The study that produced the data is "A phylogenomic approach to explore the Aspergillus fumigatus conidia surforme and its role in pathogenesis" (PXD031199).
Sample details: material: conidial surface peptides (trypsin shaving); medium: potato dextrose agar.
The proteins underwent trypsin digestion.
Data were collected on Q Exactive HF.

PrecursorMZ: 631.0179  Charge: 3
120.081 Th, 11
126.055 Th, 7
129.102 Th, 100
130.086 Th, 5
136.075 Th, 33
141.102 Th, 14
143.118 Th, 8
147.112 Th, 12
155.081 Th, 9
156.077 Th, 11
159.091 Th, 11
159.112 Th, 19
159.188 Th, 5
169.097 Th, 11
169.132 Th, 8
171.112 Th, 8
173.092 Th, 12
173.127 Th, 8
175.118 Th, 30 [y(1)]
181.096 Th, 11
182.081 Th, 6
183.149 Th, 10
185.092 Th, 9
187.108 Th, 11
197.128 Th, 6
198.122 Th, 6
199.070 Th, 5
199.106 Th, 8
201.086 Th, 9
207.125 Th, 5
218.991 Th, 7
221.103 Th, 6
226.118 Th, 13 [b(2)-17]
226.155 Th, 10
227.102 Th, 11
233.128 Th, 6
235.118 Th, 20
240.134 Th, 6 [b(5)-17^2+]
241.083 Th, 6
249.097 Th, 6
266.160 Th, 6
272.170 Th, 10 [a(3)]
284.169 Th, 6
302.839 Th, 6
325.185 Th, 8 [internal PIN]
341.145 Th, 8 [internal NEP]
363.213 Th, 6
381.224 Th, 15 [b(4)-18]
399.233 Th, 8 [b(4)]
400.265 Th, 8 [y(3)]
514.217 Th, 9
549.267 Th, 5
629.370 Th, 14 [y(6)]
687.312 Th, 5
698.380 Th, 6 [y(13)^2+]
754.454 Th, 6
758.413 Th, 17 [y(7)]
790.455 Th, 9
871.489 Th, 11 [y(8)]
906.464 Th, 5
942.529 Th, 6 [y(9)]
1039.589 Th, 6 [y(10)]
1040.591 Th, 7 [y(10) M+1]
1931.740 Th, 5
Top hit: KNGVPINEPAIESAAPKR
Match confidence: 0.99
Next best: n/a
PTMs: none
Calculated monoisotopic mass: 1890.0323 Da
Error: -0.2 ppm
Backbone bonds with an ion: 9 of 17
Observed mass: 1890.032 Da